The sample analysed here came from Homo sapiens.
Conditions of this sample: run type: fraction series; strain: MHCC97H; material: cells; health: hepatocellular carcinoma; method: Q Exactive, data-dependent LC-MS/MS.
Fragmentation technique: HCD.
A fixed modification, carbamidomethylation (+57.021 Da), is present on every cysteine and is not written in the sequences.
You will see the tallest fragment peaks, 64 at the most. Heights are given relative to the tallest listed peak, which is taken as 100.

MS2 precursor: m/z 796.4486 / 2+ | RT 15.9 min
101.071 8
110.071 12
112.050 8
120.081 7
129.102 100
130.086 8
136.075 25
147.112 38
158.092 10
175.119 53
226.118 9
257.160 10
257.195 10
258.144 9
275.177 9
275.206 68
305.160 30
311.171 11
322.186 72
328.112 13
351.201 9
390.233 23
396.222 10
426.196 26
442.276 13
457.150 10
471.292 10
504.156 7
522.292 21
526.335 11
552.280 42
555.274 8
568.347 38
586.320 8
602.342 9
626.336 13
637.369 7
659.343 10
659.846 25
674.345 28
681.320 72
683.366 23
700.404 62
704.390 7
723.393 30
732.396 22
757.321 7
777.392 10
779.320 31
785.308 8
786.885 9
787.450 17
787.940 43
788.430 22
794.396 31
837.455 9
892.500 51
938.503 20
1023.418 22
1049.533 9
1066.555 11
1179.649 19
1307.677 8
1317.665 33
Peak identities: 147.112 y1 +K, 275.206 y2 +K, 390.233 y3 +D, 700.404 y6 +PNV, 837.455 y7 +H, 938.503 y8 +T, 1066.555 y9 +Q, 1179.649 y10 +L, 732.396 y13²⁺ +GVQ, 526.335 b5, 892.500 b8 +QTH, 659.343 b12²⁺, 723.393 b13²⁺ +K, 129.102 y1-H2O, 130.086 y1-NH3, 471.292 y4-H2O, 586.320 y5-NH3, 683.366 y6-NH3, 1049.533 y9-NH3, 396.222 b4-NH3, 637.369 b6-NH3, 257.195 a3, 787.450 precursor-H2O²⁺, 787.940 precursor-NH3²⁺, 311.171 internal PNV, 426.196 internal PNVD, 101.071 Q immonium, 110.071 H immonium
Assignment: KGVQLQTHPNVDKK (secure)
Modified residues: none
Elemental formula: C69H118N22O21
Explained intensity: 48%
Source protein: Coatomer subunit delta (ARCN1, P48444)
Location: 323-336
Taxon: Homo sapiens